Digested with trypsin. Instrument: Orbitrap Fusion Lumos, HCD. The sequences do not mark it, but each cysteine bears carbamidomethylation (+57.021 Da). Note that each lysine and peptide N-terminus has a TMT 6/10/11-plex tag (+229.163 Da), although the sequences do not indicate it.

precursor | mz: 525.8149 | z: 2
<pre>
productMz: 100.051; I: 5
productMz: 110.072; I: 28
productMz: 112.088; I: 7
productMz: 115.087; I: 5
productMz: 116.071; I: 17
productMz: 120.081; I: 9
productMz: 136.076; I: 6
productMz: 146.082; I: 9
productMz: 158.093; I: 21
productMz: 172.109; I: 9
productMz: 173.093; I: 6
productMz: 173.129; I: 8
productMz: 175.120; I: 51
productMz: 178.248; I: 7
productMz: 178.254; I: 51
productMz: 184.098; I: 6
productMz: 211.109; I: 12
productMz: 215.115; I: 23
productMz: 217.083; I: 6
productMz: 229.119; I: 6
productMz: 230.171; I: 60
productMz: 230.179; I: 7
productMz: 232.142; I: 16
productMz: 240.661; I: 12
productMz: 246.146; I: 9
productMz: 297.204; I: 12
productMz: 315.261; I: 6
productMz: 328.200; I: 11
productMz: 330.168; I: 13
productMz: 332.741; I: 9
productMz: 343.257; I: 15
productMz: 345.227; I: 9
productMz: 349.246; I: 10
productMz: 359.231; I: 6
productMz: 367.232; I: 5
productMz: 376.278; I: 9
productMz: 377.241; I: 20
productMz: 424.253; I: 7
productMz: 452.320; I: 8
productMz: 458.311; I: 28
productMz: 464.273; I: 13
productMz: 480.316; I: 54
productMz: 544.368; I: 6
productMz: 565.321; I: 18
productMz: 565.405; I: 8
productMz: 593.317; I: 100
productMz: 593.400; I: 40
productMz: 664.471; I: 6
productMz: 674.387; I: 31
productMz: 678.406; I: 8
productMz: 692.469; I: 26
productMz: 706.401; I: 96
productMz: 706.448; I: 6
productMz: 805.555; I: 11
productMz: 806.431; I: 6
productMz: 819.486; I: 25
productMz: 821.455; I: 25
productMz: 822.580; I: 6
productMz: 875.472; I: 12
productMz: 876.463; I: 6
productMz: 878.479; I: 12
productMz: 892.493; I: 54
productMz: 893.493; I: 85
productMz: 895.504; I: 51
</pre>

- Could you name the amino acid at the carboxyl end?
  It is arginine (R).

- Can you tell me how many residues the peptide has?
  It has 7 residues.

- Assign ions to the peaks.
  175.12 y1, 232.14 y2, 345.23 y3, 458.31 y4, 674.39 y6, 377.24 b1, 464.27 b2, 593.32 b3, 706.40 b4, 819.49 b5, 158.09 y1-NH3, 215.12 y2-NH3, 328.20 y3-NH3, 349.25 a1, 565.32 a3, 678.41 a4, 330.17 int SEL, 112.09 R-NH3 immonium, 120.08 F immonium, 230.17 tag ion

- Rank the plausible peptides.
  FSELLGR
Estimated probability: 99%

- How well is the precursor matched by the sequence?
  The error is +7.6 ppm relative to the theoretical m/z of 525.8109.

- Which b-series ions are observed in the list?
  b1, b2, b3, b4 and b5.

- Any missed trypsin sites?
  No, none.